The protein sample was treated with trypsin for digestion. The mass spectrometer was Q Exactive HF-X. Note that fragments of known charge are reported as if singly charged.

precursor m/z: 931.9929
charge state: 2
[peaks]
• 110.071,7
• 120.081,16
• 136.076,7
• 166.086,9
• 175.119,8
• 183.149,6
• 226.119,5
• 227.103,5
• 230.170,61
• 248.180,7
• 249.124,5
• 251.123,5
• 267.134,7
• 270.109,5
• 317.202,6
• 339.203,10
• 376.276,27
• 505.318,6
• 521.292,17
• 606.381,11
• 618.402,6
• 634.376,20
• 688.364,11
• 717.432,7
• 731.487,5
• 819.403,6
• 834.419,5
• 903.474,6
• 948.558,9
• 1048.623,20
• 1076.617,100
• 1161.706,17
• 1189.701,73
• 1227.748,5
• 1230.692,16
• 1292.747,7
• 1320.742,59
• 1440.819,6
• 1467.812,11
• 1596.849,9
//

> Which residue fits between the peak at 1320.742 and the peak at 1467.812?
The match is phenylalanine (F): gap 147.070, residue mass 147.068.

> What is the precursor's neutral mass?
M = (m/z − 1.00728) × 2 = 1861.971 Da.

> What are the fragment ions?
166.09  y1 +F
267.13  y2 +T
948.56  b4
1076.62  b5 +Q
1189.70  b6 +I
1320.74  b7 +M
1467.81  b8 +F
1596.85  b9 +E
249.12  y2-H2O
1048.62  a5
1161.71  a6
1292.75  a7
120.08  Imm-F
230.17  cleaved tag

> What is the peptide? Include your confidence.
[TMT6plex]-EK[TMT6plex]MTQIMFETF
Confidence: very strong, 99%

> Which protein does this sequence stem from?
Actin, cytoplasmic 2 (ACTG1, P63261), residues 117 to 127; it is shared, with other genes numbering 10.

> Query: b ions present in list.
b4, b5, b6, b7, b8 and b9.

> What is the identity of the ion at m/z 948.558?
The identity of the m/z 948.558 peak is b4: the first 4 residues (EKMT), charge 1+.

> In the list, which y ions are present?
y1 and y2.